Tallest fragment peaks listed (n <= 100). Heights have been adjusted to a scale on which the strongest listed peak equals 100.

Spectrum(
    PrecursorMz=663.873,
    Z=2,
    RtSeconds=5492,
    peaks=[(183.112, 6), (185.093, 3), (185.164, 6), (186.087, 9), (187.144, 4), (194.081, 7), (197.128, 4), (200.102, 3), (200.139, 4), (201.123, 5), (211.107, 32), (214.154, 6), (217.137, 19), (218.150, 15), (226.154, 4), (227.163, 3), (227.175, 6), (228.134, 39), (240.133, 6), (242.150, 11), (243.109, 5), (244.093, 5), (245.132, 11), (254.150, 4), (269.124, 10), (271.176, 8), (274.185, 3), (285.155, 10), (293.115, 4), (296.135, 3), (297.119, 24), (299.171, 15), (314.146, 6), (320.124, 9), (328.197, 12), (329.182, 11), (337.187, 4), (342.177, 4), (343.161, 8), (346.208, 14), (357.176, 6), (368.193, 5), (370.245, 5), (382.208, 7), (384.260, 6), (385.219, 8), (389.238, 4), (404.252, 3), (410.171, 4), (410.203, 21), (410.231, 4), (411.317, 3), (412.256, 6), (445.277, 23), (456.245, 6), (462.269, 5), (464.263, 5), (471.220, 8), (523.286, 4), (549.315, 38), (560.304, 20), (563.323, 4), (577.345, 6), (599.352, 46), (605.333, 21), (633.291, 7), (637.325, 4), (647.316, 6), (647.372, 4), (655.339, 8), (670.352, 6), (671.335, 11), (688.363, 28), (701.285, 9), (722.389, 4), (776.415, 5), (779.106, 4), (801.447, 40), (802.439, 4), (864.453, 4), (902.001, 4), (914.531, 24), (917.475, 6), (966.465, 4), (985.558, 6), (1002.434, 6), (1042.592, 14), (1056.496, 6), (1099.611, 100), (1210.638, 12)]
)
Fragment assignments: {"y2": 218.150, "y3": 346.208, "y4": 445.277, "y5": 560.304, "y6": 688.363, "y7": 801.447, "y8": 914.531, "y10": 1042.592, "y11": 1099.611, "b2": 228.134, "b3": 285.155, "b4": 342.177, "y2-NH3": 201.123, "y3-H2O": 328.197, "y3-NH3": 329.182, "y6-H2O": 670.352, "y6-NH3": 671.335, "y12-NH3": 1210.638, "y12-H2O++": 605.333, "b2-NH3": 211.107, "b9-H2O": 864.453, "a2": 200.139, "internal QG": 186.087, "internal QA": 200.102, "internal LQ-CO": 214.154, "internal LL": 227.175, "internal LQ": 242.150, "internal QGG": 243.109, "internal QD": 244.093, "internal VQA": 299.171, "internal QGGA": 314.146, "internal QDV": 343.161, "internal LQD": 357.176, "internal LQDV": 456.245, "internal QDVQ": 471.220}
Assignment: VQGGALLQDVQAK (prob. 0.99)
Modified residues: none | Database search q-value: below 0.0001 | Neutral mass: 1325.731 Da

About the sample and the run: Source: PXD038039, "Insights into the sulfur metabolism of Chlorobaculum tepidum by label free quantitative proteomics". Organism: Chlorobaculum tepidum TLS. Label-free proteomics of the green sulfur bacterium Chlorobaculum tepidum at different metabolic states: sulfur production (10 h), start (20 h) and end (40 h) of sulfur consumption after incubation. Whole cell lysates and purified extracellular sulfur globules were analysed. Sample details: material: whole cell lysate; time: 20 hours post incubation. The protease here was trypsin. Method used for fragmentation: HCD.